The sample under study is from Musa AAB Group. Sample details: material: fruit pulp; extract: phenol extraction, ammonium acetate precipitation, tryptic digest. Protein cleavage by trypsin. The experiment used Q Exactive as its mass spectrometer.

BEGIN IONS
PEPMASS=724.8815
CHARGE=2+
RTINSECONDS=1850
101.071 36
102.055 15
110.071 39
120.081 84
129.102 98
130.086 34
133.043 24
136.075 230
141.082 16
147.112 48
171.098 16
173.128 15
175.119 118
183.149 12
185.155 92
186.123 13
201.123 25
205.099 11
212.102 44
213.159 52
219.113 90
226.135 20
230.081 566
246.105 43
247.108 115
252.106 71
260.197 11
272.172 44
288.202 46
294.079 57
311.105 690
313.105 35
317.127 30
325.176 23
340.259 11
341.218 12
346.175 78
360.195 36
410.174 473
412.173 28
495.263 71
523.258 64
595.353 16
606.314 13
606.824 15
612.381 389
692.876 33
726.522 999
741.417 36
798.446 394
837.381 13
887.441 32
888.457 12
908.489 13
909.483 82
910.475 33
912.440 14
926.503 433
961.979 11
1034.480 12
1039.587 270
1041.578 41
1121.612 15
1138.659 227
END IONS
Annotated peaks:
175.119 y(1)
288.202 y(2)
612.381 y(6)
741.417 y(7)
798.446 y(8)
926.503 y(9)
1039.587 y(10)
1138.659 y(11)
311.105 b(2)
410.174 b(3)
523.258 b(4)
837.381 b(7)
595.353 y(6)-NH3
908.489 y(9)-H2O
909.483 y(9)-NH3
247.108 b(2)-CH4SO
346.175 b(3)-CH4SO
495.263 a(4)
213.159 internal-VI
341.218 internal-VIQ
360.195 internal-M(ox)VI
101.071 imm. Q
102.055 imm. E
136.075 imm. Y
Likeliest peptide: YM(ox)VIQGEPGAVIR
Match confidence: 99%
Mods: oxidation on M2 | Molecular formula: C64H105N17O19S | Intensity explained: 58% | Bond coverage: 8 of 12 | Measured neutral mass: 1447.748 Da | Order not shown by the fragments: Y1-M2, P8-V11